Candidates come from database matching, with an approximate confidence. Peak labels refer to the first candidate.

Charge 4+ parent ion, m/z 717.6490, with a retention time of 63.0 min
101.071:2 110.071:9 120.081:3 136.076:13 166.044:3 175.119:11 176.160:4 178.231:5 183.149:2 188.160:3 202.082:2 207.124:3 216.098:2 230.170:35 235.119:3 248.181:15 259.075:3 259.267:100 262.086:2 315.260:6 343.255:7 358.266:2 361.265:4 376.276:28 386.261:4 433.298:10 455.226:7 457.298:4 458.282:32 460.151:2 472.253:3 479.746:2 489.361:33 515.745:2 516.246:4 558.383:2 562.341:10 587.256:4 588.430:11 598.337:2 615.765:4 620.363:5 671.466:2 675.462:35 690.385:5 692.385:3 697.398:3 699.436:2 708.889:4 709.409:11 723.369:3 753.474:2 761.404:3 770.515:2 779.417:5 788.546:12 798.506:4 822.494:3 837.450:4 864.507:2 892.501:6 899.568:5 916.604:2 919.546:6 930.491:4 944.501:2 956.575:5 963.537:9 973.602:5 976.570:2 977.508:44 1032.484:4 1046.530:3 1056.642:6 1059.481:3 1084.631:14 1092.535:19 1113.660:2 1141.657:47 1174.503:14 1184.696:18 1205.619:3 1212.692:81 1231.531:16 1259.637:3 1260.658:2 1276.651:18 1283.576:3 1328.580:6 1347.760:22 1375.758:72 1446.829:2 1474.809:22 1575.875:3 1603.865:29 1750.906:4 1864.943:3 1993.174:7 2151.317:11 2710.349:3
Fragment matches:
y1 376.28
y2 489.36
y3 588.43
y4 675.46
y5 788.55
y6 916.60
b4 699.44
b5 798.51
b7 956.58
b8 1084.63
b9 1141.66
b10 1212.69
b11 1375.76
b13 1603.87
b14 1750.91
b15 1864.94
y1-H2O 358.27
y5-NH3++ 386.26
b10-NH3++ 598.34
a5 770.52
a8 1056.64
a9 1113.66
a10 1184.70
a11 1347.76
a13 1575.88
int. NS 202.08
int. SQ 216.10
int. M(ox)N 262.09
immonium Q 101.07
immonium Y 136.08
tag ion 230.17
ID: (tmt)-RIEAVTGQGAYVEM(ox)NSQISVLK(tmt)
Conf.: 0.98
Modified residues: a TMT 6/10/11-plex tag on the N-terminus, oxidation on M14 and a TMT 6/10/11-plex tag on K22
Monoisotopic mass: 2866.5628 Da
Precursor error: +1.4 ppm
Share of listed intensity explained: 48%
Bonds covered: 16 of 21
Taxon: Bacillus subtilis
Residues whose order the peaks leave open: R1-A4, T6-G7, V12-E13

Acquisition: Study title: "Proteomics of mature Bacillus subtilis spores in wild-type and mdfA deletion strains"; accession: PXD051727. Taxon: Bacillus subtilis PY79. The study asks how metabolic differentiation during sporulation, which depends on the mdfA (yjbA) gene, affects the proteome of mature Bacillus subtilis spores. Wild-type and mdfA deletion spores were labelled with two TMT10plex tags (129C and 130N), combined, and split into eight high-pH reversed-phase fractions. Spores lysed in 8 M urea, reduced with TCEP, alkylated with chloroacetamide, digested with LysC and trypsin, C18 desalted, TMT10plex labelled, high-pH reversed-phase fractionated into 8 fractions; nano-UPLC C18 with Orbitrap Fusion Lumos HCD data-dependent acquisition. The digestion used trypsin.